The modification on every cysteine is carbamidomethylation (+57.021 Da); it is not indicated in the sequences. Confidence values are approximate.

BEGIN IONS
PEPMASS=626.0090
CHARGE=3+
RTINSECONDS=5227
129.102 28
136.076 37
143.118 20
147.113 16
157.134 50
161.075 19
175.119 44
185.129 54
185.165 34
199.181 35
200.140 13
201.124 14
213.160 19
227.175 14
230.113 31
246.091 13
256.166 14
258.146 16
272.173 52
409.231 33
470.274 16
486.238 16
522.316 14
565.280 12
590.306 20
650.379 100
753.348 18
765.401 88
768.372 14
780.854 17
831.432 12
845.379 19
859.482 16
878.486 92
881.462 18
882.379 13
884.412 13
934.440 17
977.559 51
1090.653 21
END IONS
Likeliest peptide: LATQSGPMLVIDGALHPR
Confidence in the match: high, 99%
Mods: none | Matched intensity: 61% | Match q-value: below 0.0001 | Protein: Phosphodiester glycosidase domain-containing protein (Pden_2800, A1B5U0) | Residues: 150-167 | Organism: Paracoccus denitrificans | Measured neutral mass: 1875.005 Da | Residues the ladder does not order: L1-A2, T3-L9, G13-A14
Annotated peaks:
650.379: y6
878.486: y8
765.401: y7
185.129: b2
272.173: y2
977.559: y9
157.134: a2
175.119: y1
185.165: internal-LV-CO
409.231: y3
230.113: internal-TQ
213.160: internal-LV
881.462: b9-H2O
522.316: y4
768.372: b8-H2O

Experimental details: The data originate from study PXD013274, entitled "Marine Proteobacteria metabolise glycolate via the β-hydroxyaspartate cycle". The sample was sourced from Paracoccus denitrificans PD1222. Conditions of this sample: strain: PD1222; material: cells; time: mid-exponential phase; extract: SDS lysate, tryptic peptides (SP3). Enzyme: trypsin. Analysis was carried out on Q Exactive.